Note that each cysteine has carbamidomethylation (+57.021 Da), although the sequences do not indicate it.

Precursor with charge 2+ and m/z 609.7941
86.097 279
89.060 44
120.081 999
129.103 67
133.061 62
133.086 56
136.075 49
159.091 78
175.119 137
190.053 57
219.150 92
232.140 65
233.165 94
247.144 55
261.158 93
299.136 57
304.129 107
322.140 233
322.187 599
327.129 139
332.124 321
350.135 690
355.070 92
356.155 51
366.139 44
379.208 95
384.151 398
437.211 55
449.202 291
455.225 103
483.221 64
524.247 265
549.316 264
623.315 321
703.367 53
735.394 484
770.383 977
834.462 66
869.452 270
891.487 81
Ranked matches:
1. [Formyl]-SSFVFVSDFR	70%
2. S[Formyl]SFVFVSDFR	10%
3. SS[Formyl]FVFVSDFR	10%
Precursor neutral mass: 1217.574 Da
Ion assignments, taking the likeliest candidate:
- 120.081: imm. F
- 175.119: y1
- 219.150: int FV-CO
- 247.144: int FV
- 322.140: a3
- 322.187: y2
- 332.124: b3-H2O
- 350.135: b3
- 437.211: y3
- 449.202: b4
- 524.247: y4
- 623.315: y5
- 770.383: y6
- 869.452: y7

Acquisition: Derived from Arabidopsis thaliana. Conditions of this sample: strain: Col-0; material: root; treatment: biotin 150 µM, 1 h; extract: streptavidin pull-down of biotinylated proteins. Peptides were produced with trypsin as the protease. Instrument | Q Exactive HF. Peaks come from MaxQuant's processed lists, in which most multiply charged fragments are given as 1+.